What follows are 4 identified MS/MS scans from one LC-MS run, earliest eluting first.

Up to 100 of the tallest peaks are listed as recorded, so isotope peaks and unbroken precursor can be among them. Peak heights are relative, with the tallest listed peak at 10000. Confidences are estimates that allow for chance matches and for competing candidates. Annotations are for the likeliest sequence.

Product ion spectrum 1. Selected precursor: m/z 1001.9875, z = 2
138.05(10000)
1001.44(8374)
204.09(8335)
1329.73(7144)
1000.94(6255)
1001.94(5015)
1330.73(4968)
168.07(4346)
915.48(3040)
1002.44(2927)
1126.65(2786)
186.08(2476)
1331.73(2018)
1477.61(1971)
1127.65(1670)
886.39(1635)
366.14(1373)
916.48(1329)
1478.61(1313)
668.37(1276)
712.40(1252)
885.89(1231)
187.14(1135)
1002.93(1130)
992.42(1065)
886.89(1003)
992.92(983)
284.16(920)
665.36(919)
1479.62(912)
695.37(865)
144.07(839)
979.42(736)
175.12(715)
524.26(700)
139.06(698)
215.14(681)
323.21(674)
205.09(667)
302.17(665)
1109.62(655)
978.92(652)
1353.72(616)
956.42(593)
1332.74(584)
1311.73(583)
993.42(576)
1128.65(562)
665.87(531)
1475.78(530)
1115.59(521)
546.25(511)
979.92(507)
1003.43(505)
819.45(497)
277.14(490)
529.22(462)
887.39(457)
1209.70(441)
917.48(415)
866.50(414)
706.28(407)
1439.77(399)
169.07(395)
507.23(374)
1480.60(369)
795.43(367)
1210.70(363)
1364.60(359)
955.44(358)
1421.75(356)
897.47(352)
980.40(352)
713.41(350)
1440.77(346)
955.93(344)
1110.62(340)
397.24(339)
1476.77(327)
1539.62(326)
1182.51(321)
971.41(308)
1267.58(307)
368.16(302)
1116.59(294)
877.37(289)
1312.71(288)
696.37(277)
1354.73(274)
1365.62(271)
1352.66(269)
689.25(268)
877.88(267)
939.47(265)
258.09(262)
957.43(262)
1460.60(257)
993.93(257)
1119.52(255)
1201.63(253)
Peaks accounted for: 712.40 -> y6+; 215.14 -> b2+ +TI; 302.17 -> b3+ +S; 866.50 -> b8+; 695.37 -> y6-NH3+; 284.16 -> b3-H2O+; 397.24 -> b4-H2O+; 187.14 -> a2+; 138.05 -> HexNAc fragment; 144.07 -> HexNAc fragment; 168.07 -> HexNAc-2H2O; 186.08 -> HexNAc-H2O; 204.09 -> HexNAc; 366.14 -> HexHexNAc; 665.36 -> Y1++; 1126.65 -> Y0+; 1329.73 -> Y1+; 1475.78 -> Y1+Fuc+; 323.21 -> int(PPK); 139.06 -> HexNAc fragment isotope; 169.07 -> HexNAc-2H2O isotope; 205.09 -> HexNAc isotope; 665.87 -> Y1++ isotope; 696.37 -> y6-NH3+ isotope; 713.41 -> y6+ isotope; 1127.65 -> Y0+ isotope; 1128.65 -> Y0+ 2nd isotope; 1330.73 -> Y1+ isotope; 1331.73 -> Y1+ 2nd isotope; 1332.74 -> Y1+ 3rd isotope
Possible sequences: {"TISLPPKEN(HexNAc2Hex2Fuc1)K": "probable"}
Formula: C84H143N15O40 | Calculated monoisotopic mass: 2001.9617 Da | Error: -0.6 ppm | Bonds covered: 4 of 9 | Observed mass: 2001.960 Da

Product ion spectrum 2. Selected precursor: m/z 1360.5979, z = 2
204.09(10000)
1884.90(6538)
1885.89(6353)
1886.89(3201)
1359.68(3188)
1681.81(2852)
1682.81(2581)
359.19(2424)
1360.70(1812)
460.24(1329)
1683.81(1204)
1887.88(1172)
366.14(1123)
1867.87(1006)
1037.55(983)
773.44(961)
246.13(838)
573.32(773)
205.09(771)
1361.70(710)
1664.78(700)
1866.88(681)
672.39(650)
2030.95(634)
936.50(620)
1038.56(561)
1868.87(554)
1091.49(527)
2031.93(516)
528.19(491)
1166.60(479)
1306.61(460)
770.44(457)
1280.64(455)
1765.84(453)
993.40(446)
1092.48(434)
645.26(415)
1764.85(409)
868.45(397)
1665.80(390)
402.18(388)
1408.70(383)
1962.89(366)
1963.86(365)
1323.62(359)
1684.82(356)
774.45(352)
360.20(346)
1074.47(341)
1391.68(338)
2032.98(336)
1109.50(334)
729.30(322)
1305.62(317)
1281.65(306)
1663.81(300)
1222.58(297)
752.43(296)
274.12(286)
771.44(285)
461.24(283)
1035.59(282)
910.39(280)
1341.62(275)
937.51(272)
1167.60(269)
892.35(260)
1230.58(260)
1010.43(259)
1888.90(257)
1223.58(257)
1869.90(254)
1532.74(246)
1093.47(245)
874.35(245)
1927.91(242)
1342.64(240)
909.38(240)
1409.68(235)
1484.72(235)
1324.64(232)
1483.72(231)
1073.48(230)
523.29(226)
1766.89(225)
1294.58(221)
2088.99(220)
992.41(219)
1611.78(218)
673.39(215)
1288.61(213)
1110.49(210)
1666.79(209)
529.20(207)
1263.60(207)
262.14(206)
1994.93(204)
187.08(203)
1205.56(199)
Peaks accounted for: 262.14 -> y2+ +DK; 359.19 -> y3+ +P; 460.24 -> y4+ +T; 573.32 -> y5+ +L; 672.39 -> y6+ +V; 773.44 -> y7+ +T; 936.50 -> y8+ +Y; 1037.55 -> y9+ +T; 1166.60 -> y10+ +E; 1280.64 -> y11+ +N; 1408.70 -> y12+ +Q; 274.12 -> b2+ +C(cam)L; 402.18 -> b3+ +Q; 645.26 -> b5+ +NE; 909.38 -> b7+ +TY; 1010.43 -> b8+ +T; 1109.50 -> b9+ +V; 1222.58 -> b10+ +L; 1323.62 -> b11+ +T; 1263.60 -> y11-NH3+; 1391.68 -> y12-NH3+; 729.30 -> b6-NH3+; 892.35 -> b7-NH3+; 992.41 -> b8-H2O+; 993.40 -> b8-NH3+; 1091.49 -> b9-H2O+; 1092.48 -> b9-NH3+; 1205.56 -> b10-NH3+; 1305.62 -> b11-H2O+; 1306.61 -> b11-NH3+; 246.13 -> a2+; 204.09 -> HexNAc; 366.14 -> HexHexNAc; 528.19 -> Hex2HexNAc; 1681.81 -> Y0+; 1884.90 -> Y1+; 2030.95 -> Y1+Fuc+; 205.09 -> HexNAc isotope; 360.20 -> y3+ isotope; 461.24 -> y4+ isotope; 529.20 -> Hex2HexNAc isotope; 673.39 -> y6+ isotope; 774.45 -> y7+ isotope; 937.51 -> y8+ isotope; 1038.56 -> y9+ isotope; 1167.60 -> y10+ isotope; 1223.58 -> b10+ isotope; 1281.65 -> y11+ isotope; 1682.81 -> Y0+ isotope; 1683.81 -> Y0+ 2nd isotope; 1684.82 -> Y0+ 3rd isotope; 1885.89 -> Y1+ isotope; 1886.89 -> Y1+ 2nd isotope; 1887.88 -> Y1+ 3rd isotope
Possible sequences: {"C(cam)LQN(HexNAc2Hex3Fuc1)ETYTVLTPDK": "probable"}
Formula: C112H182N20O55S | Calculated monoisotopic mass: 2719.1780 Da | Error: +1.2 ppm | Bonds covered: 11 of 13 | Observed mass: 2719.181 Da

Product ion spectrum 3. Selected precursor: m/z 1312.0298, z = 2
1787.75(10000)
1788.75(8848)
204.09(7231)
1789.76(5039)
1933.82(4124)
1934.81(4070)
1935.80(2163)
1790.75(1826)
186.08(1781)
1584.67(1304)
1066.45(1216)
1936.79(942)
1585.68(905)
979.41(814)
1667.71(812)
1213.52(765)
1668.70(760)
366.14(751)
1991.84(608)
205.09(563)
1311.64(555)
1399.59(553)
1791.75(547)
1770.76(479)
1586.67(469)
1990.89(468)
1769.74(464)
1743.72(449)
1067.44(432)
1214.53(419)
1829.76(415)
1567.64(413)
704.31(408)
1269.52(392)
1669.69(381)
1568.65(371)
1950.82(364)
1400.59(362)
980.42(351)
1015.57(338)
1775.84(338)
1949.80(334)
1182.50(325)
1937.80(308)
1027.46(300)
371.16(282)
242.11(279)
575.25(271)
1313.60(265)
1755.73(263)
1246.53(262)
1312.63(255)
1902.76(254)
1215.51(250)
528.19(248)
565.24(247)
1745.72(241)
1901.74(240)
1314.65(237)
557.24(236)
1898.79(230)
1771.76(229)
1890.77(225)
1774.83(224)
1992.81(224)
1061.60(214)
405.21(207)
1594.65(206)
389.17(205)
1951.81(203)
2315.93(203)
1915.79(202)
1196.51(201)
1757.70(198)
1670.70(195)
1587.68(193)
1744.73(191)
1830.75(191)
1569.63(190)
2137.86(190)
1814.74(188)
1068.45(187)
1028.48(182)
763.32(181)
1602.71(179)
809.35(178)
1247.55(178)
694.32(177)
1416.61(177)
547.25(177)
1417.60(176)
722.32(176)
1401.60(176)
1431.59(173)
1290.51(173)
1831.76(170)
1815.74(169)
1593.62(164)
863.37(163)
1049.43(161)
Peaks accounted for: 405.21 -> y3+ +TER; 565.24 -> y4+ +C(cam); 863.37 -> y7+ +SPN; 1196.51 -> y9+ +WF; 389.17 -> b4+; 575.25 -> b5+ +W; 722.32 -> b6+ +F; 809.35 -> b7+ +S; 242.11 -> b3-H2O+; 371.16 -> b4-H2O+; 557.24 -> b5-H2O+; 704.31 -> b6-H2O+; 547.25 -> a5+; 694.32 -> a6+; 186.08 -> HexNAc-H2O; 204.09 -> HexNAc; 366.14 -> HexHexNAc; 528.19 -> Hex2HexNAc; 1584.67 -> Y0+; 1787.75 -> Y1+; 1933.82 -> Y1+Fuc+; 205.09 -> HexNAc isotope; 1585.68 -> Y0+ isotope; 1586.67 -> Y0+ 2nd isotope; 1587.68 -> Y0+ 3rd isotope; 1788.75 -> Y1+ isotope; 1789.76 -> Y1+ 2nd isotope; 1790.75 -> Y1+ 3rd isotope; 1934.81 -> Y1+Fuc+ isotope; 1935.80 -> Y1+Fuc+ 2nd isotope; 1936.79 -> Y1+Fuc+ 3rd isotope
Possible sequences: {"TGTEWFSPN(HexNAc2Hex3Fuc1)C(cam)TER": "probable"}
Formula: C107H163N21O53S | Calculated monoisotopic mass: 2622.0426 Da | Error: +0.9 ppm | Bonds covered: 6 of 12 | Observed mass: 2622.045 Da

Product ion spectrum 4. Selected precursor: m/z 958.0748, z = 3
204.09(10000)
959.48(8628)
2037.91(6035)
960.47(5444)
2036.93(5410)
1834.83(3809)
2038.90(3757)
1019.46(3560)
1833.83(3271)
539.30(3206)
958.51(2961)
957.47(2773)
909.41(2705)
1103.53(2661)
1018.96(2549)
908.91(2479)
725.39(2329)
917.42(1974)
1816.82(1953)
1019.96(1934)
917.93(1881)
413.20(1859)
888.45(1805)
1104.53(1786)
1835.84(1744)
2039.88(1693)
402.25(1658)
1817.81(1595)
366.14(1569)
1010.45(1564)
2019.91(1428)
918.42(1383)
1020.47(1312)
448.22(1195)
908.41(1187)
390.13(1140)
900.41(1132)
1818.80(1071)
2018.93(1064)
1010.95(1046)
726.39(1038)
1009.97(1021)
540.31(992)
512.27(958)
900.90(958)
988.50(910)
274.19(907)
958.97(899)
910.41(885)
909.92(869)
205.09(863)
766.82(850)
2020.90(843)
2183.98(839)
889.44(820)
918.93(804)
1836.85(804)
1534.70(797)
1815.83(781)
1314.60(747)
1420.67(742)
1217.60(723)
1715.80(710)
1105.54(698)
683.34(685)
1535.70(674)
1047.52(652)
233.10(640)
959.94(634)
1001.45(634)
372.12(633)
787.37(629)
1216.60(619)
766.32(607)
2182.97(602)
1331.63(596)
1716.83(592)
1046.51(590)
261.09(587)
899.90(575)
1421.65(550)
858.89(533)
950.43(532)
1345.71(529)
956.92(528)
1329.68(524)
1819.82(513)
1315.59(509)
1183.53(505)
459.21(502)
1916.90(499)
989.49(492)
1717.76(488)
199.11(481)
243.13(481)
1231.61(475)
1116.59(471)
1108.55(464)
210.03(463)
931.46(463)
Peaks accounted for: 274.19 -> y2+ +VR; 402.25 -> y3+ +Q; 539.30 -> y4+ +H; 725.39 -> y5+ +W; 888.45 -> y6+ +Y; 1046.51 -> y8+ +SA; 1103.53 -> y9+ +G; 1217.60 -> y10+ +N; 1331.63 -> y11+ +N; 787.37 -> y13++ +EL; 261.09 -> b2+ +EM; 390.13 -> b3+ +E; 1314.60 -> y11-NH3+; 372.12 -> b3-H2O+; 233.10 -> a2+; 204.09 -> HexNAc; 366.14 -> HexHexNAc; 917.42 -> Y0++; 1018.96 -> Y1++; 1833.83 -> Y0+; 2036.93 -> Y1+; 2182.97 -> Y1+Fuc+; 243.13 -> int(EL); 205.09 -> HexNAc isotope; 540.31 -> y4+ isotope; 726.39 -> y5+ isotope; 917.93 -> Y0++ isotope; 918.42 -> Y0++ 2nd isotope; 918.93 -> Y0++ 3rd isotope; 1019.46 -> Y1++ isotope; 1019.96 -> Y1++ 2nd isotope; 1020.47 -> Y1++ 3rd isotope; 1047.52 -> y8+ isotope; 1104.53 -> y9+ isotope; 1105.54 -> y9+ 2nd isotope; 1834.83 -> Y0+ isotope; 1835.84 -> Y0+ 2nd isotope; 1836.85 -> Y0+ 3rd isotope; 2183.98 -> Y1+Fuc+ isotope
Possible sequences: {"EMELNN(HexNAc2Hex3Fuc1)GSAYWHQVR": "probable"}
Formula: C119H182N26O54S | Calculated monoisotopic mass: 2871.2015 Da | Error: +0.4 ppm | Bonds covered: 11 of 14 | Observed mass: 2871.203 Da

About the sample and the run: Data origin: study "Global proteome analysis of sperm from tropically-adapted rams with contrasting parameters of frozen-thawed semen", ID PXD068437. The material is from Ovis aries. Proteins were cut into peptides with trypsin. Data acquired on Q Exactive Plus.